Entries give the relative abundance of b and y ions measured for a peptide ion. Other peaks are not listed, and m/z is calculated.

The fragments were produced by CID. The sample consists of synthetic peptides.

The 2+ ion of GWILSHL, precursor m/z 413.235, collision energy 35
132.102  6.0 y1; 244.108  90.0 b2; 269.161  4.0 y2; 291.684  1.0 y5²⁺; 347.687  9.0 b6²⁺;
356.193  32.0 y3; 357.192  52.0 b3; 469.277  68.0 y4; 470.276  40.0 b4; 557.308  3.0 b5;
582.361  100.0 y5; 694.367  8.0 b6

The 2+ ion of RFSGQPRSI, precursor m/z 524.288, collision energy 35
219.134  4.3 y2; 236.648  8.7 y4²⁺; 337.174  4.3 b6²⁺; 375.235  21.7 y3; 391.209  8.7 b3;
415.225  69.6 b7²⁺; 446.238  4.3 y8²⁺; 458.741  100.0 b8²⁺; 472.288  13.0 y4; 576.289  60.9 b5;
657.368  4.3 y6; 673.342  56.5 b6; 744.400  13.0 y7; 891.468  26.1 y8; 916.475  13.0 b8

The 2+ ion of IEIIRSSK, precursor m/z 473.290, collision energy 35
147.113  2.0 y1; 234.145  1.0 y2; 243.134  45.0 b2; 321.177  4.0 y3; 352.227  38.0 y6²⁺;
356.218  10.0 b3; 356.721  2.0 b6²⁺; 400.237  3.0 b7²⁺; 416.748  31.0 y7²⁺; 477.278  1.0 y4;
590.362  35.0 y5; 625.403  5.0 b5; 703.446  100.0 y6; 712.435  3.0 b6; 799.467  20.0 b7;
832.489  15.0 y7

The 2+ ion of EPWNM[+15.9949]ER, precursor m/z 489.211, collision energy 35
175.119  15.4 y1; 304.162  44.9 y2; 376.163  100.0 y5²⁺; 424.690  2.6 y6²⁺; 451.197  29.5 y3;
565.240  61.5 y4; 751.319  17.9 y5

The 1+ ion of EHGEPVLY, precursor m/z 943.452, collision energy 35
295.165  3.0 y2; 324.130  3.0 b3; 453.173  22.0 b4; 491.286  54.0 y4; 620.329  2.0 y5;
649.294  18.0 b6; 677.350  6.0 y6; 762.378  100.0 b7; 814.409  5.0 y7

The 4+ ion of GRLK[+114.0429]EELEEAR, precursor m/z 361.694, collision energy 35
175.119  19.0 y1; 188.103  3.0 y3²⁺; 214.130  3.0 b2; 246.156  32.0 y2; 252.624  7.0 y4²⁺;
276.484  6.0 b6³⁺; 285.180  21.0 b4²⁺; 309.166  8.0 y5²⁺; 314.179  91.0 b7³⁺; 327.214  5.0 b3;
349.701  29.0 b5²⁺; 357.193  2.0 b8³⁺; 373.188  2.0 y8³⁺; 373.688  1.0 y6²⁺; 375.199  100.0 y3;
400.207  32.0 b9³⁺; 410.882  17.0 y9³⁺; 414.222  38.0 b6²⁺; 423.886  3.0 b10³⁺; 438.209  9.0 y7²⁺;
462.916  10.0 y10³⁺; 470.764  77.0 b7²⁺; 504.241  31.0 y4; 535.285  27.0 b8²⁺; 569.352  1.0 b4;
599.807  2.0 b9²⁺

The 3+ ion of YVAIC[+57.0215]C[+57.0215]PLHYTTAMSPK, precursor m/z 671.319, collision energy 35
263.139  6.0 b2; 334.176  3.0 b3; 447.260  1.0 b4; 623.318  2.0 y11²⁺; 703.334  2.0 y12²⁺;
783.349  21.0 y13²⁺; 839.891  15.0 y14²⁺; 841.380  3.0 b14²⁺; 875.410  100.0 y15²⁺; 924.944  3.0 y16²⁺

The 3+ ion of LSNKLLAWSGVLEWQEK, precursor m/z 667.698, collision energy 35
201.123  1.0 b2; 276.155  8.0 y2; 295.650  1.0 y4²⁺; 315.166  1.0 b3; 360.172  2.0 y5²⁺;
370.737  3.0 b7²⁺; 404.214  19.0 y3; 416.714  21.0 y6²⁺; 443.261  8.0 b4; 463.777  8.0 b8²⁺;
466.248  8.0 y7²⁺; 494.759  7.0 y8²⁺; 507.293  20.0 b9²⁺; 535.803  14.0 b10²⁺; 538.275  21.0 y9²⁺;
556.345  17.0 b5; 585.338  63.0 b11²⁺; 590.293  75.0 y4; 631.314  23.0 y10²⁺; 641.880  38.0 b12²⁺;
706.401  21.0 b13²⁺; 719.336  100.0 y5; 723.375  6.0 y12²⁺; 740.466  33.0 b7; 779.917  5.0 y13²⁺;
799.440  27.0 b14²⁺; 832.420  86.0 y6; 843.964  4.0 y14²⁺; 863.470  13.0 b15²⁺; 900.986  6.0 y15²⁺;
926.546  22.0 b8; 927.991  37.0 b16²⁺; 931.488  10.0 y7; 944.502  5.0 y16²⁺; 988.510  25.0 y8;
1013.578  7.0 b9; 1070.599  8.0 b10; 1075.542  10.0 y9; 1169.668  12.0 b11

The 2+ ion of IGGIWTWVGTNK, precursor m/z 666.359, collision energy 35
228.134  10.0 b3; 261.156  4.0 y2; 341.218  16.0 b4; 362.203  6.0 y3; 419.225  29.0 y4;
496.253  6.0 y8²⁺; 518.293  19.0 y5; 527.298  15.0 b5; 552.795  2.0 y9²⁺; 581.306  3.0 y10²⁺;
609.817  8.0 y11²⁺; 628.345  9.0 b6; 704.373  30.0 y6; 805.420  47.0 y7; 814.425  7.0 b7;
913.493  13.0 b8; 970.515  4.0 b9; 991.500  100.0 y8; 1071.562  3.0 b10; 1104.584  2.0 y9;
1161.605  4.0 y10; 1185.605  2.0 b11; 1218.627  5.0 y11

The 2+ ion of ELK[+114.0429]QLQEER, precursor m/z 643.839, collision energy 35
243.134  3.0 b2; 304.162  25.0 y2; 427.740  2.0 b6²⁺; 433.204  46.0 y3; 485.272  29.0 b3;
492.261  3.0 b7²⁺; 522.775  100.0 y7²⁺; 561.263  58.0 y4; 579.317  22.0 y8²⁺; 613.330  19.0 b4;
674.347  43.0 y5; 726.414  7.0 b5; 802.405  70.0 y6; 854.473  10.0 b6; 983.516  8.0 b7;
1044.543  7.0 y7; 1112.558  7.0 b8; 1157.627  2.0 y8

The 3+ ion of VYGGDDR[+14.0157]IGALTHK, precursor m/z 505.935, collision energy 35
263.139  7.0 b2; 512.799  2.0 y9²⁺; 598.823  2.0 y11²⁺; 626.362  1.0 y6; 627.333  100.0 y12²⁺;
708.865  10.0 y13²⁺